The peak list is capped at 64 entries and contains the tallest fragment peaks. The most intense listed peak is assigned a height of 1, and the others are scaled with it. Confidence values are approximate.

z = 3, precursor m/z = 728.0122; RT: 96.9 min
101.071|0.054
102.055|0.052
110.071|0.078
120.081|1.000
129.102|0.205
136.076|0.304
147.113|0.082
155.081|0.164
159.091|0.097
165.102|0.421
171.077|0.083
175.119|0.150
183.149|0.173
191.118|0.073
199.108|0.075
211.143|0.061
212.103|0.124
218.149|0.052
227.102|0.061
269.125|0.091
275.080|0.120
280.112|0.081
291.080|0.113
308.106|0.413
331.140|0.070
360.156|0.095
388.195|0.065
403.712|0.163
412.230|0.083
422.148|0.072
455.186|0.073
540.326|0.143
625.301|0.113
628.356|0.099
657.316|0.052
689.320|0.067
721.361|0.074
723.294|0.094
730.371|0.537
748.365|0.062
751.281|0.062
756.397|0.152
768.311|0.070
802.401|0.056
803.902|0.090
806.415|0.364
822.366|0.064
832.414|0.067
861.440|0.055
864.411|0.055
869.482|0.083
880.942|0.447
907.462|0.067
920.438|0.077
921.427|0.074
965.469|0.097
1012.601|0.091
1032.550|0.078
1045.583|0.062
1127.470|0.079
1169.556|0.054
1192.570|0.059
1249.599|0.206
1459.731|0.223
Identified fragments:
mz,ion
110.071,imm H
120.081,imm F
129.102,y1-H2O
136.076,imm Y
147.113,y1
155.081,int(PG)
183.149,int(PI-CO)
211.143,int(PI)
212.103,int(NP)
218.149,y2
269.125,int(NPG)
275.080,int(C[+57.0215]N)
280.112,a2
308.106,b2
412.230,y4
422.148,b3
540.326,y5
625.301,y11^2+
721.361,y13-H2O^2+
723.294,b6
730.371,y13^2+
756.397,y7
803.902,y14^2+
832.414,y15^2+
869.482,y8
880.942,y16^2+
1032.550,y9
1192.570,y10
1249.599,y11
1459.731,y13
Ranked matches:
* FC[+57.0215]NPGFPIGC[+57.0215]YITDKGHAK, 0.99
PTMs: carbamidomethylation on C2 and carbamidomethylation on C10
Formula: C98H144N26O27S2
Precursor mass error: +0.6 ppm
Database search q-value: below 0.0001
From protein: Transmembrane 9 superfamily member 2 (Tm9sf2, P58021)
Species: Mus musculus

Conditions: The sample originates from Mus musculus. Experimental condition: genotype: wild type; material: intestine; extract: integral membrane fraction (carbonate-extracted); time: adult. Protease for the digest: trypsin.